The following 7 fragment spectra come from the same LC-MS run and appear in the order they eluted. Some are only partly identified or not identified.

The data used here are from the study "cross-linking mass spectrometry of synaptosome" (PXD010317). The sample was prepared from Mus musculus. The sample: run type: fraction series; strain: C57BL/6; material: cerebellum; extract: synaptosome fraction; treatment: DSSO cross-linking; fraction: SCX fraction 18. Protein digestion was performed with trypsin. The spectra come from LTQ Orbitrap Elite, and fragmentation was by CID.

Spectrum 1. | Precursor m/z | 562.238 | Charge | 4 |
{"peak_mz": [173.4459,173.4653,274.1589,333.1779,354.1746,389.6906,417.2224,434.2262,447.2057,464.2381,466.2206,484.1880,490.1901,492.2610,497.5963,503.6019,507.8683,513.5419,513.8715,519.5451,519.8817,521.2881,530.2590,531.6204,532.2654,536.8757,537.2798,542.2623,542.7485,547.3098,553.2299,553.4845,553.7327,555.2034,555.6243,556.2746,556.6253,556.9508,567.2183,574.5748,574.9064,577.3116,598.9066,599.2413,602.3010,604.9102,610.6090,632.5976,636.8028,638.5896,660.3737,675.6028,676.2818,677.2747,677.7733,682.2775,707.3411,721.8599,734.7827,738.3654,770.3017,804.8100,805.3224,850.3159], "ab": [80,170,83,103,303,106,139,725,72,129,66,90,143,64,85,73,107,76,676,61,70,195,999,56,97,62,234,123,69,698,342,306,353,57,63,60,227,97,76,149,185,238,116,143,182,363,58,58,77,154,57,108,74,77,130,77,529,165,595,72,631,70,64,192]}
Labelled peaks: 333.1779 is y3+ | 434.2262 is y4+ | 547.3098 is y5+ | 274.1589 is y5++ | 707.3411 is y6+ | 354.1746 is y6++ | 389.6906 is y7++ | 447.2057 is y8++ | 677.2747 is b13++ | 734.7827 is b14++ | 490.1901 is b14+++ | 770.3017 is b15++ | 513.8715 is b15+++ | 850.3159 is b16++ | 567.2183 is b16+++ | 604.9102 is b17+++ | 638.5896 is b18+++ | 553.7327 is y10-NH3++
Best hit: GHETSGNTDHSTEN(deam)AC(cam)LTEGK
Confidence: possible, 45%
Other candidates: GHETSGN(deam)TDHSTENAC(cam)LTEGK - unlikely, 35%
Same sequence; the site is what is uncertain.

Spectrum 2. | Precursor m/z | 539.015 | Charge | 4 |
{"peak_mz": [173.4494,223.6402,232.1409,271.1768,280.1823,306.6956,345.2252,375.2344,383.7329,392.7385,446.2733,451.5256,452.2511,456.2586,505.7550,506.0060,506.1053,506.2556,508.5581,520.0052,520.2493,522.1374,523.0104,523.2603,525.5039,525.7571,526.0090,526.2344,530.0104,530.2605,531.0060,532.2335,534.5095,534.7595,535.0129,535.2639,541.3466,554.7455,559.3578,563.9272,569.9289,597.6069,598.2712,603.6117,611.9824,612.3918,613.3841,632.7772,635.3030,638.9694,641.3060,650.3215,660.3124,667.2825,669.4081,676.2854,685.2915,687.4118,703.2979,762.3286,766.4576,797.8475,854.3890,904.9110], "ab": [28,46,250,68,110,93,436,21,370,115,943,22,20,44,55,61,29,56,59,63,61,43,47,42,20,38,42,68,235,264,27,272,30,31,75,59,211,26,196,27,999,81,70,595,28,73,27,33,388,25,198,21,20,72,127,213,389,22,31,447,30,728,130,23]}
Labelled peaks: 232.1409 is y2+ | 345.2252 is y3+ | 446.2733 is y4+ | 223.6402 is y4++ | 559.3578 is y5+ | 280.1823 is y5++ | 687.4118 is y7+ | 392.7385 is y8++ | 641.3060 is b7+ | 554.7455 is b11++ | 685.2915 is b14++ | 762.3286 is b16++ | 508.5581 is b16+++ | 797.8475 is b17++ | 532.2335 is b17+++ | 854.3890 is b18++ | 569.9289 is b18+++ | 904.9110 is b19++ | 603.6117 is b19+++ | 660.3124 is b21+++ | 541.3466 is y5-H2O+ | 271.1768 is y5-H2O++ | 306.6956 is y6-H2O++ | 669.4081 is y7-H2O+ | 766.4576 is y8-H2O+ | 383.7329 is y8-H2O++ | 676.2854 is b14-H2O++ | 534.5095 is parent-H2O++++ | 534.7595 is parent-NH3++++ | 535.0129 is parent-NH3++++ isotope | 535.2639 is parent-NH3++++ 2nd isotope
Best hit: DASPGRGS(fo)HSQSSSPGALTLGR
Confidence: unlikely, 10%
Other candidates: DASPGRGSHS(fo)QSSSPGALTLGR - unlikely, 10%; DAS(fo)PGRGSHSQSSSPGALTLGR - unlikely, 10%
Same sequence; the site is what is uncertain.

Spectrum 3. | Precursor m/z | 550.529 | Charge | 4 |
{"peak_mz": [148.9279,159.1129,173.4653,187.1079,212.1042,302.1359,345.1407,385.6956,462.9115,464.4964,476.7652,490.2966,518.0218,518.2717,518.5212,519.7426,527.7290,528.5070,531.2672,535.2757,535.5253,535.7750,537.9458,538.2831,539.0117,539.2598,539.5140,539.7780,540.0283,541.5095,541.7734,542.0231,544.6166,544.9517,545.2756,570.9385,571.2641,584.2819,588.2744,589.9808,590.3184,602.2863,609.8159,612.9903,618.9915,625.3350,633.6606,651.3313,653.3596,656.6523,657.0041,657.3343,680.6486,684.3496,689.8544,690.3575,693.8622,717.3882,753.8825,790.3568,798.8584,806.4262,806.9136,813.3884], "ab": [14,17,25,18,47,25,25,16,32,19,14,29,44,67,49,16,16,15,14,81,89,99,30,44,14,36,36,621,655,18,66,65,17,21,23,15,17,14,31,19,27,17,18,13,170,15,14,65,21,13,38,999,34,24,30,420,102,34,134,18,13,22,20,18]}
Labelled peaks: 490.2966 is y4+ | 476.7652 is y8++ | 609.8159 is y10++ | 693.8622 is y12++ | 462.9115 is y12+++ | 537.9458 is y14+++ | 589.9808 is y15+++ | 618.9915 is y16+++ | 464.4964 is y16++++ | 657.3343 is y17+++ | 690.3575 is y18+++ | 518.0218 is y18++++ | 345.1407 is b3+ | 588.2744 is b5+ | 813.3884 is b7+ | 798.8584 is b14++ | 212.1042 is b2-H2O+ | 790.3568 is b14-NH3++ | 302.1359 is internal VDS | 518.2717 is y18++++ isotope | 518.5212 is y18++++ 2nd isotope | 538.2831 is y14+++ isotope | 590.3184 is y15+++ isotope
Best hit: (carb)-SVDSRPQPAEHPDHLTITR
Confidence: likely, 65%
Other candidates: none in contention

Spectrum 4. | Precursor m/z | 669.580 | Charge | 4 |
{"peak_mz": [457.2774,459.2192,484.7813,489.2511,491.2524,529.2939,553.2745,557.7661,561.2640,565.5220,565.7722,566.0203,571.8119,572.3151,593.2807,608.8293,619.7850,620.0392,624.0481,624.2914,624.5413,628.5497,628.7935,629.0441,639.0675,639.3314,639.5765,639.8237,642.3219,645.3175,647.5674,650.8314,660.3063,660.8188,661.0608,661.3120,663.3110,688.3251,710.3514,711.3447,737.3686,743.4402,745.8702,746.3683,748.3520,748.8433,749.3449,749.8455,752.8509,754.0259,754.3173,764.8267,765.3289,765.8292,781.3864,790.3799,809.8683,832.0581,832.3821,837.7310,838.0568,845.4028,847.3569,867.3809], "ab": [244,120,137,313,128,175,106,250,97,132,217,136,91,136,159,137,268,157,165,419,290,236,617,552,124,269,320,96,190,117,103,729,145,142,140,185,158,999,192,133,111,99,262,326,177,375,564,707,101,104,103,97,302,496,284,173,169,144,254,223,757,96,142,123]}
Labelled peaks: -
Best hit: no confident match

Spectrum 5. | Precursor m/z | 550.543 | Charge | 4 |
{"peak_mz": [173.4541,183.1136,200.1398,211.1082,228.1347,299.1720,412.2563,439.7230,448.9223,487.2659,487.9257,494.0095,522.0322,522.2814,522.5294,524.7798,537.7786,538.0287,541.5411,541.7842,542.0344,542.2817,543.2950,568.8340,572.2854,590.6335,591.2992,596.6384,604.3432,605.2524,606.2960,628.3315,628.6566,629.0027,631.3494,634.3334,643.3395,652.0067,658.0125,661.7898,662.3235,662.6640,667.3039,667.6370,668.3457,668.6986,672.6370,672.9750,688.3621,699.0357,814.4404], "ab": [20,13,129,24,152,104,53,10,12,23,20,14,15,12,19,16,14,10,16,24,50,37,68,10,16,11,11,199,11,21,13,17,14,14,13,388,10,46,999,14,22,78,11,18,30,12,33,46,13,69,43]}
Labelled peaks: 568.8340 is y10++ | 448.9223 is y12+++ | 487.2659 is y13+++ | 814.4404 is y15++ | 543.2950 is y15+++ | 596.6384 is y16+++ | 634.3334 is y17+++ | 658.0125 is y18+++ | 522.0322 is y19++++ | 228.1347 is b2+ | 299.1720 is b3+ | 412.2563 is b4+ | 572.2854 is b5+ | 643.3395 is b18+++ | 211.1082 is b2-NH3+ | 200.1398 is a2+ | 522.2814 is y19++++ isotope | 522.5294 is y19++++ 2nd isotope
Best hit: NLALC(cam)PAN(deam)HAPLREQGAIPR
Confidence: probable, 85%
Other candidates: none in contention
Mods: carbamidomethylation on C5 and deamidation on N8
Elemental formula: C94H155N31O28S
Bonds covered: 9 of 19
Organism: Mus musculus
Order taken from the database: P6-A7, H9-A10, P11-I18, P19-R20

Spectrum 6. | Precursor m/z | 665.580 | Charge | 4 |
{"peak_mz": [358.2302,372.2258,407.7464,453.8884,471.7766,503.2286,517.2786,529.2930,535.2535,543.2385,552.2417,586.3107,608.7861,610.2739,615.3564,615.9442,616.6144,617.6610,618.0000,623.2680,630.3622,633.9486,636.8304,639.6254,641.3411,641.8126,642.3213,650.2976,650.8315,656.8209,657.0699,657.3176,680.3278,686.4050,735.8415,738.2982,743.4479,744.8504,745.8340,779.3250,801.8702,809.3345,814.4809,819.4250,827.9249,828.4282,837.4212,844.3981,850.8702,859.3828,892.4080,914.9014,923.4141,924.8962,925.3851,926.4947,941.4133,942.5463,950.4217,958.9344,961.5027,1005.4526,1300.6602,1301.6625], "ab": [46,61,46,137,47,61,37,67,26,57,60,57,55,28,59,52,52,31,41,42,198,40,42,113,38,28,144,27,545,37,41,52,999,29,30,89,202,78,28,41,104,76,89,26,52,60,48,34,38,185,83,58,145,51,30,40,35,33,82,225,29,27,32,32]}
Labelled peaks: 623.2680 is y5+ | 738.2982 is y6+ | 809.3345 is y7+ | 1005.4526 is y9+ | 503.2286 is y9++ | 680.3278 is y12++ | 453.8884 is y12+++ | 744.8504 is y13++ | 801.8702 is y14++ | 859.3828 is y15++ | 923.4141 is y16++ | 615.9442 is y16+++ | 958.9344 is y17++ | 639.6254 is y17+++ | 844.3981 is y22+++ | 517.2786 is b4+ | 630.3622 is b5+ | 743.4479 is b6+ | 372.2258 is b6++ | 814.4809 is b7+ | 407.7464 is b7++ | 942.5463 is b8+ | 471.7766 is b8++ | 529.2930 is b9++ | 586.3107 is b10++ | 1300.6602 is b11+ | 650.8315 is b11++ | 827.9249 is b14++ | 617.6610 is b16+++ | 961.5027 is b17++ | 641.3411 is b17+++ | 837.4212 is b22+++ | 735.8415 is y13-H2O++ | 850.8702 is y15-NH3++ | 914.9014 is y16-NH3++ | 950.4217 is y17-NH3++ | 642.3213 is b11-NH3++ | 618.0000 is b16+++ isotope | 828.4282 is b14++ isotope | 1301.6625 is b11+ isotope
Best hit: KPYQLIAQDNEPEKPVADS(fo)ETKM
Confidence: possible, 50%
Other candidates: KPYQLIAQDNEPEKPVADSET(fo)KM - unlikely, 35%
Same sequence; the site is what is uncertain.
Organism: Mus musculus

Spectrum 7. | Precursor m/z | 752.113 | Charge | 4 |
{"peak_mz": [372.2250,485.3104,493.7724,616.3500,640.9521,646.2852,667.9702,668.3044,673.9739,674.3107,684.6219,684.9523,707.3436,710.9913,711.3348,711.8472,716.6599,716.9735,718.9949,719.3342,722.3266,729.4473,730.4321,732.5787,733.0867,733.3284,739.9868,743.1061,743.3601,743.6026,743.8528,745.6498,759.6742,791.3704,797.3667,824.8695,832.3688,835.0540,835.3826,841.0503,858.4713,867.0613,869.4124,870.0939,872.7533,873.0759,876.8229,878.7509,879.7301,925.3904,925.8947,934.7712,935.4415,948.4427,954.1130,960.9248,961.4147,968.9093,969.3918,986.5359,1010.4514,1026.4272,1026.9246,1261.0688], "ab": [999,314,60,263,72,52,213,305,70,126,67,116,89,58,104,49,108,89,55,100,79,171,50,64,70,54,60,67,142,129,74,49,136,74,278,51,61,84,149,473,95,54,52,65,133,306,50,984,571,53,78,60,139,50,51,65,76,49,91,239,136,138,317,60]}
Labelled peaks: 372.2250 is y4+ | 485.3104 is y5+ | 616.3500 is y6+ | 858.4713 is y8+ | 986.5359 is y9+ | 493.7724 is y9++ | 824.8695 is b17++ | 960.9248 is b20++ | 640.9521 is b20+++ | 1010.4514 is b21++ | 673.9739 is b21+++ | 716.6599 is b22+++ | 759.6742 is b23+++ | 797.3667 is b24+++ | 1261.0688 is b25++ | 841.0503 is b25+++ | 878.7509 is b26+++ | 934.7712 is b28+++ | 674.3107 is b21+++ isotope
Best hit: GRGGPPGQFHDNAN(deam)GGQNGTVQEIMIPAGK
Confidence: likely, 65%
Other candidates: GRGGPPGQFHDN(deam)ANGGQNGTVQEIMIPAGK - unlikely, 10%; GRGGPPGQFHDNANGGQN(deam)GTVQEIMIPAGK - unlikely, 5%
Same sequence; the site is what is uncertain.
Organism: Mus musculus